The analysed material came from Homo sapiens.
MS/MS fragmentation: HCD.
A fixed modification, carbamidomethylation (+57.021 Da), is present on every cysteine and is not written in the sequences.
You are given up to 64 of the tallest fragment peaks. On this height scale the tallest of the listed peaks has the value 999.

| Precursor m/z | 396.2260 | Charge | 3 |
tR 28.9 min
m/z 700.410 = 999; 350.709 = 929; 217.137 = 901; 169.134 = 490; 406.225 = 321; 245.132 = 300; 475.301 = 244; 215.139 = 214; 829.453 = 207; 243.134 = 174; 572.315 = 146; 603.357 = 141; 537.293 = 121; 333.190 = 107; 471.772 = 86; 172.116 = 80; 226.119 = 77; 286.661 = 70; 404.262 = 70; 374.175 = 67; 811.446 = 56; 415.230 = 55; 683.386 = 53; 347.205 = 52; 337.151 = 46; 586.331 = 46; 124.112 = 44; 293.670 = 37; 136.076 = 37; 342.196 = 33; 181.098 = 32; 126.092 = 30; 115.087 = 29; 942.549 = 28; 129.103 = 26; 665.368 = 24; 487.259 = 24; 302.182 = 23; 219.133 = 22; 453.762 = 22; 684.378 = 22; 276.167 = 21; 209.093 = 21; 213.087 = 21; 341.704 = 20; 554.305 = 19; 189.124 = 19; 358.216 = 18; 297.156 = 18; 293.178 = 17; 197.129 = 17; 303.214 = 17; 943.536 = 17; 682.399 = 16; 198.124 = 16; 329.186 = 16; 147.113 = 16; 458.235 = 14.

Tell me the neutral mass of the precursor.
A neutral mass of 1185.656 Da follows from (m/z − 1.00728) × 3.

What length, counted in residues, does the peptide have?
Residue count: 10.

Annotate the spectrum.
{"y1-H2O+": 129.103, "y1+": 147.113, "internal PQ-CO": 198.124, "internal IE-CO": 215.139, "a2+": 217.137, "internal PQ": 226.119, "internal IE": 243.134, "b2+": 245.132, "y5-H2O++": 293.178, "y5-NH3++": 293.670, "internal PQA": 297.156, "y5++": 302.182, "y2+": 303.214, "y6-H2O++": 341.704, "y6-NH3++": 342.196, "y6++": 350.709, "b3+": 358.216, "internal MIE": 374.175, "y3+": 404.262, "y7-H2O++": 406.225, "y7++": 415.230, "y8++": 471.772, "y4+": 475.301, "b4+": 487.259, "y9++": 537.293, "internal PQATR": 554.305, "y5-NH3+": 586.331, "y5+": 603.357, "y6-H2O+": 682.399, "y6-NH3+": 683.386, "y6+": 700.410, "y7-H2O+": 811.446, "y7+": 829.453}

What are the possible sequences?
IMIEPQATRK
Posterior probability: 99%

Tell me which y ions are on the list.
y1, y2, y3, y4, y5, y6, y7, y8 and y9.

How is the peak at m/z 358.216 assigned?
The ion b3+ accounts for m/z 358.216: the first 3 residues (IMI), charge 1+.